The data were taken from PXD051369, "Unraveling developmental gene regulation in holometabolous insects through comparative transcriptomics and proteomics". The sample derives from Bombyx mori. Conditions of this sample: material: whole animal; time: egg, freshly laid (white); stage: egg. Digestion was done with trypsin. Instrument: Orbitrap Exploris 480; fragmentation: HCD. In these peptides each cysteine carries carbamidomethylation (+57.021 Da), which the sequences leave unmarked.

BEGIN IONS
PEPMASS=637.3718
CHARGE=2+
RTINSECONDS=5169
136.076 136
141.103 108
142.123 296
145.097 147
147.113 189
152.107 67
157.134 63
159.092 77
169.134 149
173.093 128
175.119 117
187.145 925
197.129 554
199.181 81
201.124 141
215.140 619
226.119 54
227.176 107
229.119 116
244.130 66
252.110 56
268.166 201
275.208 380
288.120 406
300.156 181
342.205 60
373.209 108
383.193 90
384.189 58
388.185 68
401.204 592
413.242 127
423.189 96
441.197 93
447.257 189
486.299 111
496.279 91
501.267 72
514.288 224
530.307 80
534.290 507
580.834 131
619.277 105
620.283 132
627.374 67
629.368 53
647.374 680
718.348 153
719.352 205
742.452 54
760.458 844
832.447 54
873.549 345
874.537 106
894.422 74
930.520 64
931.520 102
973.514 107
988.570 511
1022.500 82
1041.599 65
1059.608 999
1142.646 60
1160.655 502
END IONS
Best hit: ITADIILSGDKK (99%)
Molecular formula: C56H100N14O19 | Calculated monoisotopic mass: 1272.7289 Da | Precursor error: +0.1 ppm | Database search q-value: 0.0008 | Residues the ladder does not order: G9-D10
Fragment ions:
ion	m/z
int(TA-CO)	145.097
y1	147.113
int(TA)	173.093
a2	187.145
b2-H2O	197.129
int(II-CO)	199.181
int(LS)	201.124
b2	215.140
int(II)	227.176
int(DI)	229.119
int(DK)	244.130
b3-H2O	268.166
y2	275.208
int(TAD)	288.120
int(ADI)	300.156
int(DII)	342.205
y3-NH3	373.209
b4-H2O	383.193
int(SGDK)	388.185
b4	401.204
int(ADII)	413.242
y4	447.257
b5-H2O	496.279
b5	514.288
y10++	530.307
y5	534.290
y11++	580.834
b6	627.374
y6-H2O	629.368
y6	647.374
y7-H2O	742.452
y7	760.458
y8	873.549
y9	988.570
y10-H2O	1041.599
y10	1059.608
y11-H2O	1142.646
y11	1160.655